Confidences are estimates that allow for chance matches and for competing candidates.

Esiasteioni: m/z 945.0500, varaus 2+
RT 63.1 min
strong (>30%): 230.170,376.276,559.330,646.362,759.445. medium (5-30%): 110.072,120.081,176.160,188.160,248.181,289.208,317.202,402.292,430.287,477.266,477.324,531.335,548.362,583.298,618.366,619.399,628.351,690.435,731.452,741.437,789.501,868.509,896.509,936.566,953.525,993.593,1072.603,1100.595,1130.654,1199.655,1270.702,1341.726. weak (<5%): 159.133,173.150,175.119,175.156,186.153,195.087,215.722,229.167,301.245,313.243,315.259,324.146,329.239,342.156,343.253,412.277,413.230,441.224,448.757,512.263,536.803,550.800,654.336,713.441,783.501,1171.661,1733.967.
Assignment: (tmt)-SLESLHGFVAAATK(tmt)
Probability correct: 99%
PTMs: a TMT 6/10/11-plex tag on the N-terminus and a TMT 6/10/11-plex tag on K14
Theoretical neutral mass: 1888.0824 Da
Error: +1.6 ppm
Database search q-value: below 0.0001
Protein's organism: Mus musculus
Order taken from the database: none
Annotated peaks: 230.170 (tag ion), 646.362 (b4), 559.330 (b3), 376.276 (y1), 759.445 (b5), 993.593 (y8), 690.435 (y5), 317.202 (b1), 110.072 (imm. H), 477.324 (y2), 731.452 (a5), 619.399 (y4), 548.362 (y3), 953.525 (b7), 1130.654 (y9), 896.509 (b6), 430.287 (b2), 1100.595 (b8), 1072.603 (a8), 741.437 (b5-18), 628.351 (b4-18), 868.509 (a6), 618.366 (a4), 789.501 (y6), 936.566 (y7), 402.292 (a2), 289.208 (a1), 1199.655 (b9), 477.266 (b7^2+), 531.335 (a3), 1270.702 (b10), 120.081 (imm. F), 1341.726 (b11), 195.087 (internal-HG), 342.156 (internal-HGF), 550.800 (b8^2+), 441.224 (internal-HGFV), 1171.661 (a9), 412.277 (b2-18)

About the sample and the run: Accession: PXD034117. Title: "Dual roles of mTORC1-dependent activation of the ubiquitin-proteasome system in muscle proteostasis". Species: Mus musculus. The sample: material: skeletal muscle. Protease used: trypsin. Instrument | Q Exactive HF.